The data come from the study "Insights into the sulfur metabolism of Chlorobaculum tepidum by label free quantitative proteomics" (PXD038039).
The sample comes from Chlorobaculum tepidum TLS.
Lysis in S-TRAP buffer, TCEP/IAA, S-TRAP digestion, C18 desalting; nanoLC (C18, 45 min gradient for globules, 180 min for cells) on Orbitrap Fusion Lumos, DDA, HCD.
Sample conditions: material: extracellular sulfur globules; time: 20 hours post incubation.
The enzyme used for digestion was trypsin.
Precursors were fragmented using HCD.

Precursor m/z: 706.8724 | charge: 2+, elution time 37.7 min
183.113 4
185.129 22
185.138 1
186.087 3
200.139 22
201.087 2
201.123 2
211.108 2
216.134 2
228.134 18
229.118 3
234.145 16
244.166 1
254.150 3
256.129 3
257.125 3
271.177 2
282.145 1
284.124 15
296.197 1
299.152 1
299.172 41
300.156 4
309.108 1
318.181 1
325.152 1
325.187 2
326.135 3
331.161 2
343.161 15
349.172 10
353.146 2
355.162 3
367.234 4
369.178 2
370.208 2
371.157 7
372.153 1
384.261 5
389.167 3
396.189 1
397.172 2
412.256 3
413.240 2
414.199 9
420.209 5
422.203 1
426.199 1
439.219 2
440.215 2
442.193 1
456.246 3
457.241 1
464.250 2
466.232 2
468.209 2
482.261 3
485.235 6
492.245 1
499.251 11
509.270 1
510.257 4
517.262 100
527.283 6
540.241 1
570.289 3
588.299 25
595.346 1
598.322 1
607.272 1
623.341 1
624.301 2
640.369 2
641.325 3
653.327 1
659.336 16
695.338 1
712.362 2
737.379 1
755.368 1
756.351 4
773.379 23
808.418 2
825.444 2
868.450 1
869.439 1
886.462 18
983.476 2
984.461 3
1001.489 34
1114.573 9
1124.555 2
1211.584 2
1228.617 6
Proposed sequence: ALNIDLNAAPADSK [firm]
Molecular formula: C60H101N17O22 | Mass error: -0.3 ppm | Intensity explained: 86% | Bonds covered: 11 of 13 | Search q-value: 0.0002 | Protein's organism: Chlorobaculum tepidum | Precursor neutral mass: 1411.730 Da
Peak labels: 517.262 [y_5], 299.172 [b_3], 1001.489 [y_10], 588.299 [y_6], 773.379 [y_8], 200.139 [int. LN-CO], 185.129 [b_2], 886.462 [y_9], 228.134 [int. LN], 234.145 [y_2], 659.336 [y_7], 343.161 [int. NID], 284.124 [int. PAD], 499.251 [y_5-H2O], 349.172 [y_3], 1114.573 [y_11], 414.199 [int. DLNA], 371.157 [int. PADS], 527.283 [b_5], 1228.617 [y_12], 384.261 [a_4], 420.209 [y_4], 756.351 [y_8-NH3], 510.257 [b_5-NH3], 570.289 [y_6-H2O], 355.162 [int. APAD], 229.118 [int. ID], 641.325 [y_7-H2O], 412.256 [b_4], 456.246 [int. LNID], 257.125 [int. NAA], 984.461 [y_10-NH3], 186.087 [int. NA], 983.476 [y_10-H2O], 201.123 [int. ID-CO], 370.208 [int. LNAA], 331.161 [y_3-H2O], 640.369 [b_6], 1211.584 [y_12-NH3], 271.177 [a_3], 825.444 [b_8], 808.418 [b_8-NH3], 216.134 [y_2-H2O], 869.439 [y_9-NH3], 623.341 [b_6-NH3], 509.270 [b_5-H2O], 492.245 [y_10-H2O++], 755.368 [y_8-H2O], 868.450 [y_9-H2O], 737.379 [b_7-NH3], 282.145 [b_3-NH3]